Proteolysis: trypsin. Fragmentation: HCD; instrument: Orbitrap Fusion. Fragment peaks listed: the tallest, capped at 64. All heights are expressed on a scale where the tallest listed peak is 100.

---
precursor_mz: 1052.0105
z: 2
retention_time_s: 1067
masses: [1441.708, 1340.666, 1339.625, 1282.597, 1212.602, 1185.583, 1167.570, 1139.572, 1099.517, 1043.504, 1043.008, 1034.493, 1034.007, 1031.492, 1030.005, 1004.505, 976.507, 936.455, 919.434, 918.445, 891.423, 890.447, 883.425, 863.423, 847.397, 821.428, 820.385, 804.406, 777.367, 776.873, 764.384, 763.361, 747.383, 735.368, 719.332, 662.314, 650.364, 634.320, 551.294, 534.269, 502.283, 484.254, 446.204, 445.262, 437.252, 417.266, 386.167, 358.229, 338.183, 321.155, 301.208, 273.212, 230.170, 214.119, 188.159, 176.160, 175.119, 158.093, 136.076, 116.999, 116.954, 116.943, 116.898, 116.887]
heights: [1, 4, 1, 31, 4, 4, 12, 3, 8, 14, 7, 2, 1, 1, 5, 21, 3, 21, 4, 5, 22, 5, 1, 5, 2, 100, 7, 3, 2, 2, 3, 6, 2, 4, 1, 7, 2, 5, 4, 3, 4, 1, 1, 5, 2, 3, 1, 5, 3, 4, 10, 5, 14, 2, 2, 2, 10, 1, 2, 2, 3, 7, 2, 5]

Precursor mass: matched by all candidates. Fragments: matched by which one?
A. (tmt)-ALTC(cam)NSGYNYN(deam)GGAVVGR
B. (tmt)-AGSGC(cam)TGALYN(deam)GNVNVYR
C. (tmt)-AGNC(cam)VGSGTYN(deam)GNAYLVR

Option B, (tmt)-AGSGC(cam)TGALYN(deam)GNVNVYR. The b and y ion matches total 2 for A, 23 for B and 3 for C.

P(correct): 99%
Assigned peaks: 136.076 Y immonium; 158.093 y_1-NH3; 175.119 y_1; 214.119 NV internal; 230.170 cleaved tag; 273.212 a_1; 301.208 b_1; 321.155 y_2-NH3; 338.183 y_2; 358.229 b_2; 386.167 N(deam)GNV internal; 417.266 a_3; 437.252 y_3; 445.262 b_3; 502.283 b_4; 534.269 y_4-NH3; 551.294 y_4; 634.320 a_5; 650.364 y_5; 662.314 b_5; 735.368 a_6; 747.383 y_6-NH3; 763.361 b_6; 804.406 y_7-NH3; 820.385 b_7; 821.428 y_7; 863.423 a_8; 891.423 b_8; 919.434 y_8-NH3; 936.455 y_8; 976.507 a_9; 1004.505 b_9; 1043.008 precursor-H2O++; 1043.504 precursor-NH3++; 1099.517 y_9; 1139.572 a_10; 1167.570 b_10; 1212.602 y_10; 1282.597 b_11; 1339.625 b_12; 1340.666 y_12; 1441.708 y_13